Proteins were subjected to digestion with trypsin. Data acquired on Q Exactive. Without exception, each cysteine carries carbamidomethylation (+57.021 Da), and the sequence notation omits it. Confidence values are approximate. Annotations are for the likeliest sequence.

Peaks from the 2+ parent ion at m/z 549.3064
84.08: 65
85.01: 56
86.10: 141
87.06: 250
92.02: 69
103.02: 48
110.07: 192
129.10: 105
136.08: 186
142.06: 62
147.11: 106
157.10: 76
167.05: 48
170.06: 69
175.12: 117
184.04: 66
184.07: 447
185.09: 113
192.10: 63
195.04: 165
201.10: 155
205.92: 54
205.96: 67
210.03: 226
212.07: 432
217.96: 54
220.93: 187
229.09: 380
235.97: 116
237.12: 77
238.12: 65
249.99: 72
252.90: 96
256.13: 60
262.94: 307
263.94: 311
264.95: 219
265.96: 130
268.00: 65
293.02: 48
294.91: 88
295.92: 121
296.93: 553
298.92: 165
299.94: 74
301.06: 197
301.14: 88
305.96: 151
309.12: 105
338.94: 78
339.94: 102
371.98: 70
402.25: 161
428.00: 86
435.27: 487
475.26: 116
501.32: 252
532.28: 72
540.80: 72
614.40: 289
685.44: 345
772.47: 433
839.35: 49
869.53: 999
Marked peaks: 86.10 is immonium L/I; 87.06 is a1; 157.10 is internal-PS-CO; 175.12 is y1; 185.09 is internal-PS; 201.10 is a2; 212.07 is b2-NH3; 229.09 is b2; 238.12 is internal-PSA-H2O; 256.13 is internal-PSA; 309.12 is b3-NH3; 402.25 is y3; 435.27 is y8++; 501.32 is y4; 540.80 is parent-NH3++; 614.40 is y5; 685.44 is y6; 772.47 is y7; 869.53 is y8
Peptide: NNPSALVNLR
Posterior probability: 0.99
PTMs: none; Elemental formula: C46H80N16O15; Theoretical neutral mass: 1096.5989 Da; Precursor error: -0.6 ppm; Intensity explained: 46%; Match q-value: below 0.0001; Observed mass: 1096.598 Da